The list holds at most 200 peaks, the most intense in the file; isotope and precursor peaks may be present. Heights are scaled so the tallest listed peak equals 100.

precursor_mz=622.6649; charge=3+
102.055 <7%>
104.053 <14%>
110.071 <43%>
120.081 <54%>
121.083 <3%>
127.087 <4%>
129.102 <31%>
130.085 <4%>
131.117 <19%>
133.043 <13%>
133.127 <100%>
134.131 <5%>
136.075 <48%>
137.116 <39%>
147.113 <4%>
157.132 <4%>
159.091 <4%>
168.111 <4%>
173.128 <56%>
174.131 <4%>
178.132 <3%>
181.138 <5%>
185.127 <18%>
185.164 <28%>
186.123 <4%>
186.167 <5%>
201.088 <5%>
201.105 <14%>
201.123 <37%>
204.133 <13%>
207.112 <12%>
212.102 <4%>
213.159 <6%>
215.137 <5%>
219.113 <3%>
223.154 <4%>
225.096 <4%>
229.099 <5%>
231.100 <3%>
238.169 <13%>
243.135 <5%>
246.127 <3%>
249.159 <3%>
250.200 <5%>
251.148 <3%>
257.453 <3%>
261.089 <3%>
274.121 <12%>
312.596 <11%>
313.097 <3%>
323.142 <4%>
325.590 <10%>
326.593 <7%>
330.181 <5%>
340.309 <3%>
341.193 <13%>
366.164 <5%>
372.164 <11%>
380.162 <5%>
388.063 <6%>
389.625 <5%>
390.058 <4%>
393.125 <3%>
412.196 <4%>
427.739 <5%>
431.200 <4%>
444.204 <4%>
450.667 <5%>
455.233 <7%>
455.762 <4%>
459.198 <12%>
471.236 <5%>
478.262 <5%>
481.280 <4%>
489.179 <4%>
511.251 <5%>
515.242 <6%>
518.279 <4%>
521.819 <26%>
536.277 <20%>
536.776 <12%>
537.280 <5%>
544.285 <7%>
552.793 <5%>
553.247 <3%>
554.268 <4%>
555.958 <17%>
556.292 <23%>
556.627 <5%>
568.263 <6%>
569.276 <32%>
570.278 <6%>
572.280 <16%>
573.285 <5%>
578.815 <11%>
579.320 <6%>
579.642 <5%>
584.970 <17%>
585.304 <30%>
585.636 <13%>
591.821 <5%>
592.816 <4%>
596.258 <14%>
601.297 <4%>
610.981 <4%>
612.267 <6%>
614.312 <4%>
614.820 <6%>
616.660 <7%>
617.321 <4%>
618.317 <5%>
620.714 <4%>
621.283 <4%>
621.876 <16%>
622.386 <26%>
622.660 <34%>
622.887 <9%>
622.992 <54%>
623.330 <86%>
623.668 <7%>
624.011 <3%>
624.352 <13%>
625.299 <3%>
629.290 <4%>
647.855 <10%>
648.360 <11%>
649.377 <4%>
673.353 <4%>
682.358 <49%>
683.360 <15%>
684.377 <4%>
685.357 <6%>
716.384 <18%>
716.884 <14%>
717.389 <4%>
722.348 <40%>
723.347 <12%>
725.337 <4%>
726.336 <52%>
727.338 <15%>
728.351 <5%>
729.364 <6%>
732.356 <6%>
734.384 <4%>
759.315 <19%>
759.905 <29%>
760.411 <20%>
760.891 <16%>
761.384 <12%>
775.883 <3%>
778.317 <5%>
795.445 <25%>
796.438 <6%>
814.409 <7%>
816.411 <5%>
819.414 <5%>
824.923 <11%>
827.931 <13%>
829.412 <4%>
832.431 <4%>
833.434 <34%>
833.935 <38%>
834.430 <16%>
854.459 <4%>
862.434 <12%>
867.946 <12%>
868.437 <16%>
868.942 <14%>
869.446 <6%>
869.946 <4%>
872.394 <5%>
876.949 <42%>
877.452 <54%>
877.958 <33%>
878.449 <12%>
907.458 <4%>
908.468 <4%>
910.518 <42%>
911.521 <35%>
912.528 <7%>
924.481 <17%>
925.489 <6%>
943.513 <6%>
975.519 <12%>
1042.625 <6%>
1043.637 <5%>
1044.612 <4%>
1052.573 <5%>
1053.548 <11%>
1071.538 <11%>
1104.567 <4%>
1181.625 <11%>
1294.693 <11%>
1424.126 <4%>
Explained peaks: Imm-E (102.06) | Imm-H (110.07) | Imm-F (120.08) | Imm-F 13C (121.08) | y1-H2O (129.10) | y1-NH3 (130.09) | y1 (147.11) | a2 (173.13) | a2 13C (174.13) | y2-H2O (186.12) | b2 (201.12) | y2 (204.13) | b3-H2O (330.18) | y3 (341.19) | internal FSH (372.16) | y4 (455.23) | internal SFSH (459.20) | y9-NH3^2 (518.28) | b9^2 (536.28) | b9^2 13C (536.78) | b9^2 13C2 (537.28) | a5 (544.29) | b5-H2O (554.27) | y14^3 (555.96) | y14^3 13C (556.29) | y14^3 13C2 (556.63) | y5 (569.28) | y5 13C (570.28) | b5 (572.28) | b5 13C (573.29) | y15^3 (584.97) | y15^3 13C (585.30) | y15^3 13C2 (585.64) | b10^2 (592.82) | precursor-H2O^3 (616.66) | precursor^3 (622.66) | precursor^3 13C (622.99) | precursor^3 13C2 (623.33) | precursor^3 13C3 (623.67) | y11^2 (647.86) | y11^2 13C (648.36) | y6 (682.36) | y6 13C (683.36) | b6 (685.36) | y12^2 (716.38) | y12^2 13C (716.88) | y12^2 13C2 (717.39) | y13^2 (759.91) | y13^2 13C (760.41) | y7 (795.45) | b7 (814.41) | y14-NH3^2 (824.92) | y14^2 (833.43) | y14^2 13C (833.94) | y14^2 13C2 (834.43) | y15-H2O^2 (867.95) | y15-NH3^2 (868.44) | y15-NH3^2 13C (868.94) | y15-NH3^2 13C2 (869.45) | y15-NH3^2 13C3 (869.95) | y15^2 (876.95) | y15^2 13C (877.45) | y15^2 13C2 (877.96) | y8-NH3 (907.46) | y8-NH3 13C (908.47) | y8 (924.48) | y8 13C (925.49) | y9 (1052.57) | b9-H2O (1053.55) | b9 (1071.54) | y10 (1181.63) | y11 (1294.69)
Rank 1: LSFSHIEKEILNNHGK, 99%
Modified residues: none; Explained intensity: 53%; Bond coverage: 15 of 15; Residues whose order the peaks leave open: none

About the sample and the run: The analysed material came from Homo sapiens. Experimental condition: extract: whole proteome; method: triplex SILAC (light/medium/heavy), basic reversed-phase fractionation, Q Exactive; silac mix: light lenalidomide 1 uM, medium lenalidomide 10 uM, heavy DMSO; fraction: 16. Protease used: trypsin. Acquired with HCD fragmentation.